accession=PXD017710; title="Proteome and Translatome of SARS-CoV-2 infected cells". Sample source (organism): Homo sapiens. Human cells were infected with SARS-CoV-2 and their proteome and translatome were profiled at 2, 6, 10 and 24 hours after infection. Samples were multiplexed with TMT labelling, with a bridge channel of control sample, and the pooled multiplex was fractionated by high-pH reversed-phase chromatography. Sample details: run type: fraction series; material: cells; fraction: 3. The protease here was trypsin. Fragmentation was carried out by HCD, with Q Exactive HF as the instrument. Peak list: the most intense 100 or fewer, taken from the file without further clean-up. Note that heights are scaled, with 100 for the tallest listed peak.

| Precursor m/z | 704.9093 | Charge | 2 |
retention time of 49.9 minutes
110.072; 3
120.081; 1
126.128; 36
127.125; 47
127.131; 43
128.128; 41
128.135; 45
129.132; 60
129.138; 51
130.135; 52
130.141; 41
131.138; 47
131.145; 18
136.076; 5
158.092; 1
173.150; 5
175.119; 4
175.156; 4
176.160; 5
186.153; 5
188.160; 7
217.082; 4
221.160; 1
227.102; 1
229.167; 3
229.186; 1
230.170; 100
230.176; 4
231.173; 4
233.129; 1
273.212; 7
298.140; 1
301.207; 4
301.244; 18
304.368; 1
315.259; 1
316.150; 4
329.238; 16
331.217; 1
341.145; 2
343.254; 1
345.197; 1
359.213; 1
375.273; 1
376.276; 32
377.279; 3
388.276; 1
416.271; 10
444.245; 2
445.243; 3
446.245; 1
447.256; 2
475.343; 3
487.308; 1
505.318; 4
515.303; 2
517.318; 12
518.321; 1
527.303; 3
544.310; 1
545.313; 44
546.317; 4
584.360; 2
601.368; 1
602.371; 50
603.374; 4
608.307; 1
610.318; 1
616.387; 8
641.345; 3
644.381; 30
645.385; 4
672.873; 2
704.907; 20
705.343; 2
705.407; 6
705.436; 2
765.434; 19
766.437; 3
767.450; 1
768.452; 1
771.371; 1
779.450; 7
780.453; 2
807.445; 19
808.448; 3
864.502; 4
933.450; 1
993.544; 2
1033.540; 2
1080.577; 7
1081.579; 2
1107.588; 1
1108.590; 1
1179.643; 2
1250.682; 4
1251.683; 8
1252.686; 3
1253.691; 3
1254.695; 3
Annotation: y1 376.28 | y2 505.32 | y3 602.37 | y4 765.43 | y5 864.50 | y6 993.54 | y7 1080.58 | b1 329.24 | b2 416.27 | b3 545.31 | b4 644.38 | b5 807.45 | b7 1033.54 | y2-H2O 487.31 | y3-H2O 584.36 | b3-H2O 527.30 | a1 301.24 | a2 388.28 | a3 517.32 | a4 616.39 | a5 779.45 | precursor^2+ 704.91 | int. SE 217.08 | int. PE 227.10 | int. SEV-H2O 298.14 | int. SEV 316.15 | Imm-Y 136.08 | tag ion 230.17 | reporter ion 126.13 | reporter ion 127.13 | reporter ion 127.13 | reporter ion 128.13 | reporter ion 128.14 | reporter ion 129.13 | reporter ion 129.14 | reporter ion 130.14 | reporter ion 130.14 | reporter ion 131.14 | reporter ion 131.15 | tag ion 13C 231.17 | y1 13C 377.28 | a3 13C 518.32 | b3 13C 546.32 | y3 13C 603.37 | b4 13C 645.39 | precursor^2+ 13C 705.41 | y4 13C 766.44 | a5 13C 780.45 | b5 13C 808.45 | y7 13C 1081.58
Best hit: (+229.16)-VSEVYPEK(+229.16)
Confidence: firm, 99%
Could also be: -
Molecular formula: C59[13C]8H107N11[15N]2O19 | Precursor error: +1.8 ppm | Intensity explained: 88% | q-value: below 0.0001 | Source protein: Solute carrier family 2, facilitated glucose transporter member 5 (SLC2A5, P22732) | Location: 481-488 | Species: Homo sapiens | Stretches of unproven order: none